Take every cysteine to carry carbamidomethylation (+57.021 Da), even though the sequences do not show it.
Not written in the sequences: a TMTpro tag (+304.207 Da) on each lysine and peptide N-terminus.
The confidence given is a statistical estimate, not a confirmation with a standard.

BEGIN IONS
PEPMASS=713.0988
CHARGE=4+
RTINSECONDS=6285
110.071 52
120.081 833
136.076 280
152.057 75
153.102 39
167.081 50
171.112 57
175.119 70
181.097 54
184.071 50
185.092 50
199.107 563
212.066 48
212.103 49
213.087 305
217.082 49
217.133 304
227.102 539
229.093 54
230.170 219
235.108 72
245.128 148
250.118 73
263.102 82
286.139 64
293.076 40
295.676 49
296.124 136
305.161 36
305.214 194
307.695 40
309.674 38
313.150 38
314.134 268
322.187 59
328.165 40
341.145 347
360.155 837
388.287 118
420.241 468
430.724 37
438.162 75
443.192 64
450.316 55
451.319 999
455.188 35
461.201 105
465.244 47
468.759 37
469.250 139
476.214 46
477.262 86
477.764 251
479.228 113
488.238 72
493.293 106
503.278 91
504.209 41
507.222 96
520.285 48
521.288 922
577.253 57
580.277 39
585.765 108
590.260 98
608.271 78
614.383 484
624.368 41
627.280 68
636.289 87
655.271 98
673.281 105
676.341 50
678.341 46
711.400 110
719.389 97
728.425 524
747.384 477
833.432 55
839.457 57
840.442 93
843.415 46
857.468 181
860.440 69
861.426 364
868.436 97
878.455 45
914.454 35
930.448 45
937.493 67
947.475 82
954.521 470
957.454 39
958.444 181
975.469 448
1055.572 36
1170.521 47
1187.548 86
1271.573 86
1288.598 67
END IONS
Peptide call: DTPENNPDTPFDFTPENYK, probability 0.99
Modified residues: only the fixed ones | Formula: C115[13C]14H187N25[15N]4O43 | Monoisotopic mass: 2848.3689 Da | Mass error: -1.0 ppm | Share of listed intensity explained: 82% | Cleavages seen: 13 of 18 | Measured neutral mass: 2848.366 Da | Residues the ladder does not order: P3-E4, P7-D8, P10-F13
Fragment annotation:
- 451.32: y1
- 614.38: y2
- 307.70: y2++
- 728.43: y3
- 857.47: y4
- 954.52: y5
- 477.76: y5++
- 1055.57: y6
- 420.24: b1
- 521.29: b2
- 747.38: b4
- 861.43: b5
- 975.47: b6
- 1187.55: b8
- 1288.60: b9
- 711.40: y3-NH3
- 839.46: y4-H2O
- 840.44: y4-NH3
- 937.49: y5-NH3
- 468.76: y5-H2O++
- 469.25: y5-NH3++
- 503.28: b2-H2O
- 843.42: b5-H2O
- 957.45: b6-H2O
- 958.44: b6-NH3
- 1170.52: b8-NH3
- 1271.57: b9-NH3
- 493.29: a2
- 719.39: a4
- 833.43: a5
- 947.48: a6
- 171.11: int(TP-CO)
- 181.10: int(TP-H2O)
- 185.09: int(PD-CO)
- 199.11: int(TP)
- 212.10: int(NP)
- 213.09: int(PD)
- 217.08: int(DT)
- 217.13: int(PF-CO)
- 227.10: int(PE)
- 229.09: int(NN)
- 235.11: int(FD-CO)
- 245.13: int(PF)
- 263.10: int(FD)
- 296.12: int(PDT-H2O)
- 314.13: int(PDT)
- 341.15: int(PEN)
- 360.16: int(PFD)
- 455.19: int(PENN)
- 461.20: int(DTPF)
- 504.21: int(PENY)
- 507.22: int(PFDF)
- 608.27: int(PFDFT)
- 673.28: int(PDTPFD)
- 120.08: Imm-F
- 136.08: Imm-Y
- 305.21: whole tag

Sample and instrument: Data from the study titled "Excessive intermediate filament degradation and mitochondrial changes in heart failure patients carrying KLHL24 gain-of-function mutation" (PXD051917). The material is from Homo sapiens. The enzyme used for digestion was trypsin. Fragment spectra were generated by HCD and measured on Orbitrap Exploris 480.